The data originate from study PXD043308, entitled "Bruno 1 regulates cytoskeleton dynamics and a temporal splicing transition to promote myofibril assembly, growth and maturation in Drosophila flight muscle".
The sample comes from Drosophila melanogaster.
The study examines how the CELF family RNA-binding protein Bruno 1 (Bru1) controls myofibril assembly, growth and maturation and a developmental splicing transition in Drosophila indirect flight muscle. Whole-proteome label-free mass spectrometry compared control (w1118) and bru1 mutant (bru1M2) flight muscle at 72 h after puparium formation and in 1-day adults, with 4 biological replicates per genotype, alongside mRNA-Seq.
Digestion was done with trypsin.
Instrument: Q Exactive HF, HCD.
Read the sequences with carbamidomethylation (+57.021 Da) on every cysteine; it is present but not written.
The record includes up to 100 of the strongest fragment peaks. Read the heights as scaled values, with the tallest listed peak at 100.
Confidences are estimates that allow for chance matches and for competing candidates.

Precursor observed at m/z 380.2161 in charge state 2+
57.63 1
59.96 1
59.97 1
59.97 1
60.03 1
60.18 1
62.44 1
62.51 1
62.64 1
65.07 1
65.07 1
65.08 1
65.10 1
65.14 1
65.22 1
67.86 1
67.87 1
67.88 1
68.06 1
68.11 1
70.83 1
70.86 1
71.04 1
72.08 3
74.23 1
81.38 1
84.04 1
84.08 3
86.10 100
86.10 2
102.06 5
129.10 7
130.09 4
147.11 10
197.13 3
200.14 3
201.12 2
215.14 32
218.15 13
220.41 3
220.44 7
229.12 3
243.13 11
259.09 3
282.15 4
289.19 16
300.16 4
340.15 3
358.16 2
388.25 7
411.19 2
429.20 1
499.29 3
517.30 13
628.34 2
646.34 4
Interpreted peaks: 72.08 [imm(V)], 84.04 [imm(E-H2O)], 84.08 [imm(K-NH3)], 86.10 [imm(L/I)], 102.06 [imm(E)], 129.10 [y1-H2O], 130.09 [y1-NH3], 147.11 [y1], 200.14 [y2-H2O], 201.12 [y2-NH3], 215.14 [a2], 218.15 [y2], 229.12 [EV internal], 243.13 [b2], 259.09 [EE internal], 282.15 [EVA-H2O internal], 289.19 [y3], 300.16 [EVA internal], 340.15 [EEV-H2O internal], 358.16 [EEV internal], 388.25 [y4], 429.20 [EEVA internal], 499.29 [y5-H2O], 517.30 [y5], 628.34 [y6-H2O], 646.34 [y6]
Sequence: LEEVAAK
Posterior probability: 95%
Elemental formula: C33H58N8O12; Monoisotopic mass: 758.4174 Da; Precursor mass error: +0.3 ppm; Explained intensity: 85%; Backbone bonds with an ion: 6 of 6; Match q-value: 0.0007; Neutral mass: 758.418 Da